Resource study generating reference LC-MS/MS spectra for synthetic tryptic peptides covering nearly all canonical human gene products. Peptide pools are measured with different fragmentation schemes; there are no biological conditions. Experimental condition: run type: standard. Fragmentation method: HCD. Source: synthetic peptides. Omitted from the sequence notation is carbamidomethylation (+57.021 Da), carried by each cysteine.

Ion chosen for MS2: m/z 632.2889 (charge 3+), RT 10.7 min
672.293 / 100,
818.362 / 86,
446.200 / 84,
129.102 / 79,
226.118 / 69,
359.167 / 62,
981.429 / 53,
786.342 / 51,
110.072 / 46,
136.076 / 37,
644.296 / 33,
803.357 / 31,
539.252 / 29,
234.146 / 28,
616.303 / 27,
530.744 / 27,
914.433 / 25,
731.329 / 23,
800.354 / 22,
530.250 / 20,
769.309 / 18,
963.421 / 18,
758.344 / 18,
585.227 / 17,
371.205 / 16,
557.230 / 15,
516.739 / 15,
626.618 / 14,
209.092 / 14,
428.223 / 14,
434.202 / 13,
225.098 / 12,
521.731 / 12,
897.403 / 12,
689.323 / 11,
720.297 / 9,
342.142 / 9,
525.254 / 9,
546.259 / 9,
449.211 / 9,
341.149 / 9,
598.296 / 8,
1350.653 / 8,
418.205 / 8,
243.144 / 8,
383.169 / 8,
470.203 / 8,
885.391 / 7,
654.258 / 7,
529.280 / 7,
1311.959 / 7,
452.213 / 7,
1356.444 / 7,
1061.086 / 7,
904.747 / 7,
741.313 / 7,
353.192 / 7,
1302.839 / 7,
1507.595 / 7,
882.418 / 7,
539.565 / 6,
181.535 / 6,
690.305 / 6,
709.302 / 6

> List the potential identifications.
RSDSPENKYSDSTGHSK
Conf.: 99%
Could also be: none close

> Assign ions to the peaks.
- 110.072: Imm-H
- 129.102: y1-H2O
- 136.076: Imm-Y
- 225.098: internal HS
- 234.146: y2
- 243.144: internal NK
- 342.142: b3-NH3
- 353.192: y3-H2O
- 359.167: b3
- 371.205: y3
- 383.169: internal STGH
- 418.205: a4
- 428.223: y4
- 446.200: b4
- 449.211: b8-NH3 2+
- 529.280: y5
- 530.250: b9-H2O 2+
- 530.744: b9-NH3 2+
- 539.252: b9 2+
- 546.259: y10-H2O 2+
- 598.296: y6-H2O
- 616.303: y6
- 626.618: parent-NH3 3+
- 644.296: a6
- 672.293: b6
- 731.329: y7
- 758.344: a7
- 769.309: b7-NH3
- 786.342: b7
- 800.354: y8-H2O
- 818.362: y8
- 897.403: b8-NH3
- 914.433: b8
- 963.421: y9-H2O
- 981.429: y9

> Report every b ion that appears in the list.
b3, b4, b6, b7, b8 and b9.